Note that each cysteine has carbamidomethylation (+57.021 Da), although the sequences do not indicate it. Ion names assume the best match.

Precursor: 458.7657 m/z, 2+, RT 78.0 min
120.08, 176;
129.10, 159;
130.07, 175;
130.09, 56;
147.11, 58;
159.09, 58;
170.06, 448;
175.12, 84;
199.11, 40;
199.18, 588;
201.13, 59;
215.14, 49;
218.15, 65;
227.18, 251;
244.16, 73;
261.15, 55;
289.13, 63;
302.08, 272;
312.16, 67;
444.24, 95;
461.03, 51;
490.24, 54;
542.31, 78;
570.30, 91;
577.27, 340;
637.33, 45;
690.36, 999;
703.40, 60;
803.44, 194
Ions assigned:
ion	m/z
y5	690.36
a2	199.18
y4	577.27
b2	227.18
y6	803.44
y1	175.12
int LS	201.13
Imm-W	159.09
y3	490.24
Suggested sequence: ILLSWER
How sure: 0.99
Modified residues: none; Elemental formula: C43H69N11O11; Monoisotopic mass: 915.5178 Da; Intensity explained: 55%; Cleavages seen: 5 of 6; Protein: DNA replication protein DnaD (BSQ49_04815, A0A3S6QNW6); Species: Liquorilactobacillus hordei; Precursor neutral mass: 915.517 Da; Order not fixed by the main ion series: W5-E6

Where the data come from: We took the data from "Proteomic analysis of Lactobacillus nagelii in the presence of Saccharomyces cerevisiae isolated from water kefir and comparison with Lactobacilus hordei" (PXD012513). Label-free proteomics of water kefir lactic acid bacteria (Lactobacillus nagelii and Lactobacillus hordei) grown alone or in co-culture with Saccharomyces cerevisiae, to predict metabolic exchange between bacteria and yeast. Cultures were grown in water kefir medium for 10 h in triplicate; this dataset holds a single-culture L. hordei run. Proteins were cut into peptides with trypsin. The fragmentation method was HCD, and the measurements were made on Q Exactive HF.